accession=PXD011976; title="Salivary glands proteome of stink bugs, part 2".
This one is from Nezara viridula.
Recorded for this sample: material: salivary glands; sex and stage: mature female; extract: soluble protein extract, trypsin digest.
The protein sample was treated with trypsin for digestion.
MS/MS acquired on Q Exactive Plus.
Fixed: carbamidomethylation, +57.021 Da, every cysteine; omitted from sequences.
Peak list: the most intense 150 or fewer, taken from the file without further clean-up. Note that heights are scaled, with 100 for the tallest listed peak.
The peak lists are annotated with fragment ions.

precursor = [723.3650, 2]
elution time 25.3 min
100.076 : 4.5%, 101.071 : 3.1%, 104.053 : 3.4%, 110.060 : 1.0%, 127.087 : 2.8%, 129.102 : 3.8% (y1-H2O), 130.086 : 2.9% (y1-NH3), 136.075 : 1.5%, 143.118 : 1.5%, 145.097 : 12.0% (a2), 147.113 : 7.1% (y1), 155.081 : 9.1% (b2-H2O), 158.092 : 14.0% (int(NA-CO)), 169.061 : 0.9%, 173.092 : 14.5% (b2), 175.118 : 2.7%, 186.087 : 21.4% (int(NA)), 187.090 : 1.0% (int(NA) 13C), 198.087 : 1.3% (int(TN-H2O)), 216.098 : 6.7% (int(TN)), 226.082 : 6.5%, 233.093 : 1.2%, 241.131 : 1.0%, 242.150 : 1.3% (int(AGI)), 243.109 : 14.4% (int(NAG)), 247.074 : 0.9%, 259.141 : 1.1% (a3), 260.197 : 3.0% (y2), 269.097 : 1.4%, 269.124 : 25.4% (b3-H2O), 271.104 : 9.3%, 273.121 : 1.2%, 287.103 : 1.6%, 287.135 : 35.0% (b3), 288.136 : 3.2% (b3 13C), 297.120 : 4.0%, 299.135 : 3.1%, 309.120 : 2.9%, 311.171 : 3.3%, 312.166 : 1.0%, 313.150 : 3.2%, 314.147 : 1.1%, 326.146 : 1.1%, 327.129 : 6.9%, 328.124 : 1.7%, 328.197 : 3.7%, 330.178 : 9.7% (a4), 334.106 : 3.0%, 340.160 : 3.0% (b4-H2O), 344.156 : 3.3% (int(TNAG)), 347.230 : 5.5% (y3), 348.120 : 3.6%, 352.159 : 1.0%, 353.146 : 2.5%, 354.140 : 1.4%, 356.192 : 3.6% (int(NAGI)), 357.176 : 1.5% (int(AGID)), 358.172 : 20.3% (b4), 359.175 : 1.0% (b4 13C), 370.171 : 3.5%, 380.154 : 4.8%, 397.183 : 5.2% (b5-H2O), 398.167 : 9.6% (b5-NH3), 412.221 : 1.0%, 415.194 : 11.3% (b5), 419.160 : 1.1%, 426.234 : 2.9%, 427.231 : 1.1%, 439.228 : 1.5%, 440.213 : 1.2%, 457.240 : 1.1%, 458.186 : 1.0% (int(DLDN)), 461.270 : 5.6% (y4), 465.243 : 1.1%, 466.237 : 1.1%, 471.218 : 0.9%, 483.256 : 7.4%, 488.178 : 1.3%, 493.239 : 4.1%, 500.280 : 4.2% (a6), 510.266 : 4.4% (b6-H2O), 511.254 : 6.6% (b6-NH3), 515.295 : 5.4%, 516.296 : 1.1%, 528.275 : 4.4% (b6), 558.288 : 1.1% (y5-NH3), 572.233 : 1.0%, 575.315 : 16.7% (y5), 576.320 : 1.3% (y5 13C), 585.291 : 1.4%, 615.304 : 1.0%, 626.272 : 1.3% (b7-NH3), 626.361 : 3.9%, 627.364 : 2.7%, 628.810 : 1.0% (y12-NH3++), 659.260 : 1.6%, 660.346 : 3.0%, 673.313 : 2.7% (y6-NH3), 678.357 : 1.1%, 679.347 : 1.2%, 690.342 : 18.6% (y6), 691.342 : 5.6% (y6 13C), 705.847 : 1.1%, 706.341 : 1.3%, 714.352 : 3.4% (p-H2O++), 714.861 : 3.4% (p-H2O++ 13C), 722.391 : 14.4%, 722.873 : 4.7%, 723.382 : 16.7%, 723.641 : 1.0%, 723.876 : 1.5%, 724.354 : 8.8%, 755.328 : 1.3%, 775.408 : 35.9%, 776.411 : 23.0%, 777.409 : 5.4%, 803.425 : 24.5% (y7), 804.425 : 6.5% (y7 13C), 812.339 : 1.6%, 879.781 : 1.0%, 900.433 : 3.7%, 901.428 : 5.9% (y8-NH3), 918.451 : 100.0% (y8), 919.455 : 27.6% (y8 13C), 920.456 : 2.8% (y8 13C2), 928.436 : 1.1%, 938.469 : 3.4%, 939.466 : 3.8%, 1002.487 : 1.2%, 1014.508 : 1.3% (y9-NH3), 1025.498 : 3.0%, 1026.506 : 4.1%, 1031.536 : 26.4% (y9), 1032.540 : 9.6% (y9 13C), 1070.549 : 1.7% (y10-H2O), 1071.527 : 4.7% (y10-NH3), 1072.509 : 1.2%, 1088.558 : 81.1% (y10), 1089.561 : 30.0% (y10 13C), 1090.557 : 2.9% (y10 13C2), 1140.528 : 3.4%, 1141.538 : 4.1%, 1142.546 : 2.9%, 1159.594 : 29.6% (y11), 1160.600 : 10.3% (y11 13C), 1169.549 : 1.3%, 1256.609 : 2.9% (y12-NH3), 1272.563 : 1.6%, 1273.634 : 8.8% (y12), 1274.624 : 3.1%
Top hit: ATNAGIDLDNNSLK
Reliability: 99%
Not ruled out: nothing close
PTMs: none
Calculated mass: 1444.7158 Da
Mass error: -0.2 ppm
Share of listed intensity explained: 70%
Backbone bonds with an ion: 12 of 13
Source protein: thioredoxin-disulfide reductase (NADPH) (NEZAVI_LOCUS10906, A0A9P0MR66)
Residues: 337-350
Neutral mass: 1444.715 Da
Order not shown by the fragments: A1-T2
Probable co-eluting peptide: ATMDSYPYPTAAR, charge 2, m/z 722.33; its peaks: 175.118 y1, 419.160 b4, 515.295 y5, 678.357 y6, 775.408 y7, 938.469 y8, 1025.498 y9, 1140.528 y10